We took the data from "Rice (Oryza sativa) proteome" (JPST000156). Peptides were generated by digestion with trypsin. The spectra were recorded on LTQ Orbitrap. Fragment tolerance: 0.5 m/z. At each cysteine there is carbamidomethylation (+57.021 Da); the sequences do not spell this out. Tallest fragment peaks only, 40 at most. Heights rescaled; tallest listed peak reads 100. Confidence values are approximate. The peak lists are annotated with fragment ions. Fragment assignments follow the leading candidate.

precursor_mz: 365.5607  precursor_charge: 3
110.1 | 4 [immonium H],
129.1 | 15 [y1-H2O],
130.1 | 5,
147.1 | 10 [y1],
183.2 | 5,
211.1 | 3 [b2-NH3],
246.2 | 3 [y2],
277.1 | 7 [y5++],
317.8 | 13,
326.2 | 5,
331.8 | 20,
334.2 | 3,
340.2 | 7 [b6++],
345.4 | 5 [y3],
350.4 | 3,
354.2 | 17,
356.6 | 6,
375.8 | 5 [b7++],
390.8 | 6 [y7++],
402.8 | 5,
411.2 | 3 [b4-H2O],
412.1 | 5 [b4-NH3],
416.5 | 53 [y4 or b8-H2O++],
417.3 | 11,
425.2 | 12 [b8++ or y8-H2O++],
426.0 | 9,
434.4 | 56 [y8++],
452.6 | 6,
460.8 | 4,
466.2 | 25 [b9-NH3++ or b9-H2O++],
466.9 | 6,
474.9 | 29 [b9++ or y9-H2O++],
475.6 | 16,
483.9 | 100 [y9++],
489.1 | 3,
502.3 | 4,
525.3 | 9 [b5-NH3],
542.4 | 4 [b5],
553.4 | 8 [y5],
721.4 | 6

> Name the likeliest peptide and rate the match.
KVSNLHAVVK - firm, 99%

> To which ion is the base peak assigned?
m/z 483.9 represents y9++, namely the last 9 residues (VSNLHAVVK), charge 2+.

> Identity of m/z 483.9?
m/z 483.9 = y9++; the last 9 residues (VSNLHAVVK), charge 2+.

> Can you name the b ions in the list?
b5, b6 and b7.